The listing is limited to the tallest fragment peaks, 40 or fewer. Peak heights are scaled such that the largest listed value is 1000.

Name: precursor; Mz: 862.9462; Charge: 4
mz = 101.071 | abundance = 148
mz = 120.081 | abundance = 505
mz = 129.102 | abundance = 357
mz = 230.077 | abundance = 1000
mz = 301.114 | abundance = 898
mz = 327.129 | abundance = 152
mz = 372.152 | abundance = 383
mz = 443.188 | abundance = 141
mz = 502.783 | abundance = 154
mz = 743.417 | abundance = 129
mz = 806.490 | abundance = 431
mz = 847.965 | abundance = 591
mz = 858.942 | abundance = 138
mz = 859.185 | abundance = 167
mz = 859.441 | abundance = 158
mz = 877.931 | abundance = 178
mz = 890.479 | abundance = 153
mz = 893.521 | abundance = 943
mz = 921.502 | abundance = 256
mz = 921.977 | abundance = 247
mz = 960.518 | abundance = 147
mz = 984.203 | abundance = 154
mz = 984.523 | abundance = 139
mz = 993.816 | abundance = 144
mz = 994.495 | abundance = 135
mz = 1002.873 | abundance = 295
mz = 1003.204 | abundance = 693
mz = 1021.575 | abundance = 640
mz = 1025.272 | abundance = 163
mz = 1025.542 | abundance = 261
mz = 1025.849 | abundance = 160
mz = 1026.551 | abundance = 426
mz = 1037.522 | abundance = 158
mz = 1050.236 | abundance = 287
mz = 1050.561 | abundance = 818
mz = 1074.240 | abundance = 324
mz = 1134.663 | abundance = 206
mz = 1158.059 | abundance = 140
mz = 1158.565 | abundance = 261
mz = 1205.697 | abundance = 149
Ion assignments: 101.071: immonium Q, 120.081: immonium F, 129.102: y1-H2O, 230.077: b2, 301.114: b3, 372.152: b4, 443.188: b5, 502.783: y9-NH3 2+, 806.490: y7, 847.965: y16 2+, 877.931: b16 2+, 893.521: y8, 921.502: y17 2+, 1002.873: y27 3+, 1003.204: y27 3+ iso1, 1021.575: y9, 1026.551: y28 3+, 1134.663: y10, 1158.059: b22 2+, 1158.565: b22 2+ iso1, 1205.697: y11
Leading candidate: DNAAAGAFYRELAEKFPSSAFALQSGGYLLRK - 0.90
Modified residues: none
Molecular formula: C157H238N42O46
Calculated mass: 3447.7575 Da
Share of listed intensity explained: 69%
Backbone bonds with an ion: 11 of 31
Protein match: Ancillary SecYEG translocon subunit/Cell division coordinator CpoB TPR domain-containing protein (Amuc_1056, B2UQZ7)
Neutral mass: 3447.756 Da

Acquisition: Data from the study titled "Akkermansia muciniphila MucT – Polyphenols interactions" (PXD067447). This one is from Akkermansia muciniphila ATCC BAA-835. The sample: strain: MucT (ATCC BAA-835); material: cells; medium: basal medium; treatment: vehicle control; time: 21 h. Protein digestion was performed with trypsin. Data were collected with HCD fragmentation on Orbitrap Exploris 480.